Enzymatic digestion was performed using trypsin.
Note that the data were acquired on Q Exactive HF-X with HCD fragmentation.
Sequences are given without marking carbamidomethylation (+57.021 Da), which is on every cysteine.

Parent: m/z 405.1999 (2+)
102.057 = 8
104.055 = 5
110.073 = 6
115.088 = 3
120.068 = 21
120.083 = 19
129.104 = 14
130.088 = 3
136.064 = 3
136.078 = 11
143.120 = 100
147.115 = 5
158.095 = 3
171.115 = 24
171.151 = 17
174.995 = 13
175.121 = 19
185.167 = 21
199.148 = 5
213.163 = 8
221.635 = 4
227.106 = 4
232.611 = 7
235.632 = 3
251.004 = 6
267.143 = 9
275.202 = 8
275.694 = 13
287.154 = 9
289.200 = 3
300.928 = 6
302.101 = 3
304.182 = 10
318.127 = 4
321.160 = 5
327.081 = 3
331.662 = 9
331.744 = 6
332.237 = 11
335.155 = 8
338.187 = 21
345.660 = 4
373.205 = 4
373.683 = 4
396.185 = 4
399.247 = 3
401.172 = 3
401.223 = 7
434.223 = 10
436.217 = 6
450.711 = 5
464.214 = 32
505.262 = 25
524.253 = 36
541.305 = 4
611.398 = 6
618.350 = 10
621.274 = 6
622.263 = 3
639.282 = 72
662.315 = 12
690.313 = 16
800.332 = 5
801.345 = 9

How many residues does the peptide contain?
The peptide is 7 residues long.

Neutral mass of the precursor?
With 1.00728 as the proton mass, (m/z − 1.00728) × 2 = 808.385 Da.

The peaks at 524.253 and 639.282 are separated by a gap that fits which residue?
The difference is 115.029, which corresponds to aspartate (D), residue mass 115.027.

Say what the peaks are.
imm. E at 102.057; imm. Y at 136.078; a2 at 143.120; y1-NH3 at 158.095; b2 at 171.115; y1 at 175.121; int. DGE at 302.101; y2-NH3 at 321.160; y2 at 338.187; y4 at 524.253; y5-H2O at 621.274; y5 at 639.282

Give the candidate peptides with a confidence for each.
#1 GLDGEYR	0.95

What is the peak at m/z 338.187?
m/z 338.187, ion y2, the last 2 residues (YR), charge 1+.

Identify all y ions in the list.
y1, y2, y4 and y5.

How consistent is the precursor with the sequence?
Error in ppm: +16.9 (calculated m/z 405.1930).

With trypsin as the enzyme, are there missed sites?
None present.